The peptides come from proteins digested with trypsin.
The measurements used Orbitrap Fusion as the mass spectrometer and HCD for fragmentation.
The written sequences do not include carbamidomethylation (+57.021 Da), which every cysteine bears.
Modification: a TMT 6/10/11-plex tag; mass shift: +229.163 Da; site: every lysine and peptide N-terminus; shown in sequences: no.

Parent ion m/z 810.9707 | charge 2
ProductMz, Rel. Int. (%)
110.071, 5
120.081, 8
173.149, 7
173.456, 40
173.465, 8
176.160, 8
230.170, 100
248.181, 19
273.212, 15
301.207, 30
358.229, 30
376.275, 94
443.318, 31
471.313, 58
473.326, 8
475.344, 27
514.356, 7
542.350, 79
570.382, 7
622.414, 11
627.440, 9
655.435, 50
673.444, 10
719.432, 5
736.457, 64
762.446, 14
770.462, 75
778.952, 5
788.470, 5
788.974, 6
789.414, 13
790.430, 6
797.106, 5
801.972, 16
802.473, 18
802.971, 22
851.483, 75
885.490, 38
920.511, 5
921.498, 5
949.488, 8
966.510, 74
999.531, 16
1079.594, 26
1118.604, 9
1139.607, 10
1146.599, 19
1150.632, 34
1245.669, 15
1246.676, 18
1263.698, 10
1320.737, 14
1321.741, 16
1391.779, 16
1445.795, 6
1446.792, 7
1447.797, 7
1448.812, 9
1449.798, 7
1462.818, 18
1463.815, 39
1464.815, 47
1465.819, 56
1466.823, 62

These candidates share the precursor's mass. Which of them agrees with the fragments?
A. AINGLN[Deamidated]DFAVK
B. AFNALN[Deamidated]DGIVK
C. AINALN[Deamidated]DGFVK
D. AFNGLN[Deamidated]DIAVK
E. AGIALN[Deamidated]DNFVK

Pick E, AGIALN[Deamidated]DNFVK.

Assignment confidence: confident, 99%
Labelled peaks: [(376.28, "y1 +K"), (475.34, "y2 +V"), (622.41, "y3 +F"), (736.46, "y4 +N"), (851.48, "y5 +D"), (966.51, "y6 +N[Deamidated]"), (1079.59, "y7 +L"), (1150.63, "y8 +A"), (1320.74, "y10 +GI"), (301.21, "b1 +A"), (358.23, "b2 +G"), (471.31, "b3 +I"), (542.35, "b4 +A"), (655.44, "b5 +L"), (770.46, "b6 +N[Deamidated]"), (885.49, "b7 +D"), (999.53, "b8 +N"), (1146.60, "b9 +F"), (1245.67, "b10 +V"), (719.43, "y4-17"), (949.49, "y6-17"), (273.21, "a1"), (443.32, "a3"), (514.36, "a4"), (627.44, "a5"), (1118.60, "a9"), (801.97, "p-18^2"), (120.08, "immonium F"), (230.17, "whole tag"), (802.47, "p-18^2 iso1"), (802.97, "p-18^2 iso2"), (1246.68, "b10 iso1"), (1321.74, "y10 iso1")]